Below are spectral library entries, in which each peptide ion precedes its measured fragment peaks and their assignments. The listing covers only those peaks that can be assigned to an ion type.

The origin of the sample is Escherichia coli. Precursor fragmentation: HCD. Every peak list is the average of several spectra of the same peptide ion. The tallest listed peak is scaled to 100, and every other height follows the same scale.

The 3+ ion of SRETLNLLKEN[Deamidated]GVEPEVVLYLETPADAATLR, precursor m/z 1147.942
425.24=12 [int(PEVV)]
531.33=27 [y5]
587.32=10 [b5]
650.35=11 [b11++]
701.37=13 [b6]
792.92=12 [b14++]
814.44=100 [b7]
905.97=16 [b16++]
915.49=52 [y9]
927.53=53 [b8]
955.50=31 [b17++]
1005.03=29 [b18++]
1026.53=9 [y10-H2O]
1055.63=12 [b9]
1061.58=26 [b19++]
1157.62=68 [y11]
1184.67=10 [b10]
1199.65=10 [b21++]
1299.69=20 [b11]
1314.70=8 [b23++]
1320.68=78 [y12]
1433.77=45 [y13]
1455.79=10 [b13]
1456.78=12 [b13 isotope]
1532.83=27 [y14]
1857.99=21 [y17]
Match probability: 99%

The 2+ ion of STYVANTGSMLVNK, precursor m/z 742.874
129.10=17 [y1-H2O]
136.08=100 [imm. Y]
147.11=8 [y1]
161.09=7 [a2]
171.08=7 [b2-H2O]
189.09=11 [b2]
235.14=26 [int(YV-CO)]
244.13=7 [y2-NH3]
261.16=26 [y2]
263.14=13 [int(YV)]
265.12=4 [int(TY)]
334.14=71 [b3-H2O]
352.15=31 [b3]
360.23=15 [y3]
423.23=6 [a4]
451.22=10 [b4]
473.31=10 [y4]
604.36=4 [y5]
691.38=5 [y6]
748.40=18 [y7]
849.45=15 [y8]
946.47=7 [y9-NH3]
963.50=27 [y9]
1016.52=6 [y10-H2O]
1017.51=12 [y10-NH3]
1034.53=54 [y10]
1133.60=17 [y11]
1296.66=4 [y12]
Match probability: 99%

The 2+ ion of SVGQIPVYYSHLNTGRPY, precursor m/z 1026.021
159.11=49 [a2]
169.13=14 [int(PV-CO)]
186.09=39 [int(GQ)]
187.11=63 [b2]
197.13=16 [int(PV)]
244.13=7 [b3]
279.13=6 [y2]
285.16=7 [int(VGQ)]
299.17=6 [int(GQI)]
344.19=8 [a4]
354.18=11 [b4-H2O]
360.19=12 [int(PVY)]
372.19=56 [b4]
457.28=12 [a5]
467.26=6 [b5-H2O]
468.25=7 [b5-NH3]
485.27=13 [b5]
492.26=5 [y4]
593.31=7 [y5]
685.83=9 [y11++]
707.35=14 [y6]
783.89=34 [y13++]
820.43=13 [y7]
957.49=13 [y8]
1044.52=22 [y9]
1207.59=22 [y10]
1370.65=19 [y11]
1469.72=6 [y12]
1549.76=5 [y13-NH3]
1566.77=100 [y13]
1679.86=5 [y14]
Match probability: 99%

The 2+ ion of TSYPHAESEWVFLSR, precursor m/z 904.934
136.08=57 [imm. Y]
175.12=18 [y1]
189.09=9 [b2]
207.12=17 [int(PH-CO)]
209.10=11 [int(HA)]
235.12=72 [int(PH)]
262.15=10 [y2]
334.14=18 [b3-H2O]
522.30=18 [y4]
680.84=48 [y11++]
720.35=13 [y12-H2O++]
729.37=100 [y12++]
807.45=12 [y6]
810.89=17 [y13++]
896.44=14 [precursor-NH3++]
1023.54=33 [y8]
1024.53=21 [y8 isotope]
1152.58=55 [y9]
1223.61=81 [y10]
1360.68=32 [y11]
1457.73=36 [y12]
Match probability: 99%